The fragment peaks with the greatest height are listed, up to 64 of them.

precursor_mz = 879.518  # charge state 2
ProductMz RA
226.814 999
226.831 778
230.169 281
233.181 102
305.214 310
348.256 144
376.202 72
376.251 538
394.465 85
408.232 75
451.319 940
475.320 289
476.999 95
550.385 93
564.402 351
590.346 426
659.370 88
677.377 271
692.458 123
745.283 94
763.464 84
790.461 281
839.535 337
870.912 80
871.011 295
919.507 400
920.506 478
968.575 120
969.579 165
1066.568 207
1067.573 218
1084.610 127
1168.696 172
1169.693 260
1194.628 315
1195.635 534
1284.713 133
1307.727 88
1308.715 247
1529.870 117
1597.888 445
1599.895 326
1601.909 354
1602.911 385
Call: (+304.21)-AVDSLEFQIK(+304.21), 99%
Monoisotopic mass: 1757.0220 Da; Cleavages seen: 9 of 9; Organism: Bdellovibrio bacteriovorus; Order taken from the database: none
Peak identities:
305.214: tag ion
348.256: a1
376.251: b1
451.319: y1
475.320: b2
564.402: y2
590.346: b3
659.370: b4-H2O
677.377: b4
692.458: y3
790.461: b5
839.535: y4
871.011: precursor-NH3^2
919.507: b6
968.575: y5
1066.568: b7
1067.573: b7+i
1168.696: y7
1194.628: b8
1307.727: b9

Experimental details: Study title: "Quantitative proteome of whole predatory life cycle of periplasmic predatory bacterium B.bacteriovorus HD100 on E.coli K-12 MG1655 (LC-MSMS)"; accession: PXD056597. The sample comes from Bdellovibrio bacteriovorus HD100. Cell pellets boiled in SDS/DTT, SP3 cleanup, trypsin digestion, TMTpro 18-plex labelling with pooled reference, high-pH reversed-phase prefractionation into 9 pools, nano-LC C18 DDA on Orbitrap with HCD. Conditions of this sample: strain: HD100 and K-12 MG1655; material: cell pellet; genotype: wild type; medium: Ca/HEPES buffer. The protease here was trypsin. MS/MS acquired on Orbitrap Fusion Lumos.